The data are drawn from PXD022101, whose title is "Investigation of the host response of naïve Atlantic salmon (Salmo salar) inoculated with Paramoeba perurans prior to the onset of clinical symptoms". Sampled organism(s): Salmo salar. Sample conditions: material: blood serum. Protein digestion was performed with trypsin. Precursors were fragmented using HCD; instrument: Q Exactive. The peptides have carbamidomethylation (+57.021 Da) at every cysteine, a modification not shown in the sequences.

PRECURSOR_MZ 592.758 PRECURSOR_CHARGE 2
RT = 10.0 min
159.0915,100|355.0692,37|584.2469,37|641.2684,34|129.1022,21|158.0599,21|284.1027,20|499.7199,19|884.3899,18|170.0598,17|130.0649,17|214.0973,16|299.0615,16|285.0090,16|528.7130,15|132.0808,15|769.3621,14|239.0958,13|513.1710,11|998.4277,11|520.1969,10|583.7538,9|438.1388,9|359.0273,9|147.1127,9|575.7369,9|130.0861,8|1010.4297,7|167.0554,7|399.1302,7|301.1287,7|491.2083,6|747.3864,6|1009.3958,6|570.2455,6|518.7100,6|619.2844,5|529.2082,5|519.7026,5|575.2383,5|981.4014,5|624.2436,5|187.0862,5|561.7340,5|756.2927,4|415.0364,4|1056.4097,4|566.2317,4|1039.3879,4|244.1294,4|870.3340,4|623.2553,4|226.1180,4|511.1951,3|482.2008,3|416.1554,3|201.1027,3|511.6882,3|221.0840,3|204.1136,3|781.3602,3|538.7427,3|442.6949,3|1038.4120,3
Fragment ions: 147.1127: y1 | 619.2844: y5 | 747.3864: y6 | 884.3899: y7 | 442.6949: y7 2+ | 998.4277: y8 | 499.7199: y8 2+ | 301.1287: b2 | 438.1388: b3 | 566.2317: b4 | 1038.4120: b8 | 519.7026: b8 2+ | 129.1022: y1-H2O | 130.0861: y1-NH3 | 981.4014: y8-NH3 | 491.2083: y8-NH3 2+ | 284.1027: b2-NH3 | 511.1951: b8-NH3 2+ | 583.7538: parent-H2O 2+ | 584.2469: parent-NH3 2+ | 159.0915: immonium W
Likeliest peptide: WNDKPCSQK with a sodium ion in place of a proton (+21.982 Da) (unlocalised) (strong)
Protein match: Lectin (LOC106597314, A0A1S3QVR5) | Protein's organism: Salmo salar | Precursor neutral mass: 1183.501 Da